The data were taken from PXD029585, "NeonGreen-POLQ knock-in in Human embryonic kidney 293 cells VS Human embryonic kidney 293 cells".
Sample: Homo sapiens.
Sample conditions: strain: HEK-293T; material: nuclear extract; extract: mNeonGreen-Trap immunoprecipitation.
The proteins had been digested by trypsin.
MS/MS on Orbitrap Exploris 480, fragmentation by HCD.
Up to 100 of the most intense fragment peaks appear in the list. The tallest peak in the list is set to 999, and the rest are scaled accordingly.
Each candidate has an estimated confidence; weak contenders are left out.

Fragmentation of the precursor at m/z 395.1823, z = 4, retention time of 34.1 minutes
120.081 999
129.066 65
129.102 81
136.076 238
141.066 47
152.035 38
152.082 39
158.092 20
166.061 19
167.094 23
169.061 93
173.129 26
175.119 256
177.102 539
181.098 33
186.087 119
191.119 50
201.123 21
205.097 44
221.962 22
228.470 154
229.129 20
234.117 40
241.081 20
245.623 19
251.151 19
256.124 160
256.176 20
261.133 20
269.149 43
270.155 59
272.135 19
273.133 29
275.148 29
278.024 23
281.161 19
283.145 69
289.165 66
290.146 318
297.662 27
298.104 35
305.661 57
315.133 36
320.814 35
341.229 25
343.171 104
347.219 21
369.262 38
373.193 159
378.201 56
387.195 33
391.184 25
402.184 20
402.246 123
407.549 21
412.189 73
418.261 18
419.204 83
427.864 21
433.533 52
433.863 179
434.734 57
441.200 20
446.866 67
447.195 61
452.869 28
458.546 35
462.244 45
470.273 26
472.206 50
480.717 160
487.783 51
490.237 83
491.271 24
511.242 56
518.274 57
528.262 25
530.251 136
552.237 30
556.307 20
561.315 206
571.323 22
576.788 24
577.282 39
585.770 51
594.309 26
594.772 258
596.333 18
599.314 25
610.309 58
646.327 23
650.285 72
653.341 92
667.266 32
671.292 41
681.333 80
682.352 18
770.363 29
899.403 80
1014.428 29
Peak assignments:
y1 +R: 175.119
y2 +D: 290.146
y4 +FD: 552.237
y5 +D: 667.266
y6(2+) +R: 412.189
y7(2+) +H: 480.717
y7(3+): 320.814
y8(2+) +V: 530.251
y9(2+) +E: 594.772
y11(3+) +GQ: 458.546
b2 +GF: 205.097
y1-NH3: 158.092
y2-H2O: 272.135
y7-NH3(2+): 472.206
y9-H2O(2+): 585.770
y10-NH3(2+): 650.285
a2: 177.102
int(GQ): 186.087
int(RDF): 419.204
Imm-F: 120.081
Best hit: GFGQEVHRDFDDR
P(correct): 0.99
Next best: none
Chemical formula: C67H96N22O23; Theoretical neutral mass: 1576.7019 Da; Explained intensity: 45%; Cleavages seen: 9 of 12; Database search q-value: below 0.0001; From protein: SR-related and CTD-associated factor 8 (SCAF8, Q9UPN6); Taxon: Homo sapiens; Neutral mass: 1576.700 Da; Stretches of unproven order: G1-F2, G3-Q4, F10-D11